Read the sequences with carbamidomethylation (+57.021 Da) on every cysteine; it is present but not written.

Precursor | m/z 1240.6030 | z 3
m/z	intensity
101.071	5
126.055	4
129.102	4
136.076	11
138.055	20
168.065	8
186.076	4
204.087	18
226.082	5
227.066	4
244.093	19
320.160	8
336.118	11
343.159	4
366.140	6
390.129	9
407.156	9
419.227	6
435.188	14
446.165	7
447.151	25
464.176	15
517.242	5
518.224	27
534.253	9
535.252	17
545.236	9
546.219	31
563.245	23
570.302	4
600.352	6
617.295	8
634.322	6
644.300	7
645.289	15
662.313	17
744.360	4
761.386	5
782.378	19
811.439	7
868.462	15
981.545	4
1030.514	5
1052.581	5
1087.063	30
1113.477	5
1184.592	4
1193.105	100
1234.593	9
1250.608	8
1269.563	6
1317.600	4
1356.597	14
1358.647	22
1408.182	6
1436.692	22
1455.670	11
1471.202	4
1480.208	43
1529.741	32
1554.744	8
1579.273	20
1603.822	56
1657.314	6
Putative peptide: QDYGVVVSGVSEDPDLANRN(deam)GPYSFALGPNPTVQR [fair, 80%] / QDYGVVVSGVSEDPDLAN(deam)RNGPYSFALGPNPTVQR [speculative, 10%]
Marked peaks, taking the likeliest candidate: 811.439 y7, 868.462 y8, 981.545 y9, 1052.581 y10, 1603.822 y15, 1030.514 y19 2+, 1087.063 y20 2+, 1193.105 y22 2+, 1250.608 y23 2+, 1358.647 y25 2+, 1408.182 y26 2+, 1436.692 y27 2+, 1480.208 y28 2+, 1529.741 y29 2+, 1579.273 y30 2+, 1657.314 y32 2+, 244.093 b2, 407.156 b3, 464.176 b4, 563.245 b5, 662.313 b6, 761.386 b7, 1184.592 y22-NH3 2+, 1471.202 y28-H2O 2+, 226.082 b2-H2O, 227.066 b2-NH3, 390.129 b3-NH3, 446.165 b4-H2O, 447.151 b4-NH3, 545.236 b5-H2O, 546.219 b5-NH3, 644.300 b6-H2O, 645.289 b6-NH3, 744.360 b7-NH3, 1317.600 b13-H2O, 101.071 a1, 535.252 a5, 634.322 a6, 1234.593 precursor-H2O 3+, 320.160 internal YGV, 336.118 internal DYG, 419.227 internal YGVV, 435.188 internal DYGV, 136.076 Y immonium

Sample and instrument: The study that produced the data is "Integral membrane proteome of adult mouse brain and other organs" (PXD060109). The sample derives from Mus musculus. Recorded for this sample: genotype: wild type; material: kidney; extract: integral membrane fraction (carbonate-extracted); time: adult. The digest was prepared with trypsin.